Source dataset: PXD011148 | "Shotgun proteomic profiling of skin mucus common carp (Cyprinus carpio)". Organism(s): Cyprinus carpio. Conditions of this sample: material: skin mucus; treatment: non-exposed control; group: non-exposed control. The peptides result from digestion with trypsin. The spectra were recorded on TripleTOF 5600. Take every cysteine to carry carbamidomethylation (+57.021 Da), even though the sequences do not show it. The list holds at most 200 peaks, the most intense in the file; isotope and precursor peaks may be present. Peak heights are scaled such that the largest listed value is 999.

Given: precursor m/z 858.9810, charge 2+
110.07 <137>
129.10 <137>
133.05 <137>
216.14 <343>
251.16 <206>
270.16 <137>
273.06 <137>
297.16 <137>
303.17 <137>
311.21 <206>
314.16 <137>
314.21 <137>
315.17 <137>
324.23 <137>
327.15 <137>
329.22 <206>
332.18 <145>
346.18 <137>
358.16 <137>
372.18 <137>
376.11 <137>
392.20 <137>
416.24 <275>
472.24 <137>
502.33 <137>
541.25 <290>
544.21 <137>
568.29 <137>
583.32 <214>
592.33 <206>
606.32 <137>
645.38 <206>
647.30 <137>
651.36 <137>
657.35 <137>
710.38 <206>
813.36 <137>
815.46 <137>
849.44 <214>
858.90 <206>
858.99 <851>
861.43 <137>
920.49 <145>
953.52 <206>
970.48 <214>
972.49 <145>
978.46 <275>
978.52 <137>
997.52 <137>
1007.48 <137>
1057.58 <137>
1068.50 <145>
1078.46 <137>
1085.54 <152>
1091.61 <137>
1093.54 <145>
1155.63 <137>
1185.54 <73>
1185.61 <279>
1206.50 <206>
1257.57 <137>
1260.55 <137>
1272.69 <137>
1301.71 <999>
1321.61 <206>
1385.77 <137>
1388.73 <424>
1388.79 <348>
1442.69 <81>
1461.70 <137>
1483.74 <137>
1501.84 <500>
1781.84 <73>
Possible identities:
1) SKISPLLEEQFLQGK [near certain]
Formula: C78H129N19O24; Calculated mass: 1715.9458 Da; Precursor error: +1.0 ppm; Explained intensity: 28%; Bonds covered: 7 of 14
Ions assigned:
849.44	y7
1301.71	y11
651.36	y11^2
1388.73	y12
1501.84	y13
815.46	y14^2
216.14	b2
329.22	b3
1272.69	b11
1385.77	b12
315.17	y3-17
311.21	b3-18
324.23	int PLL
710.38	int PLLEEQ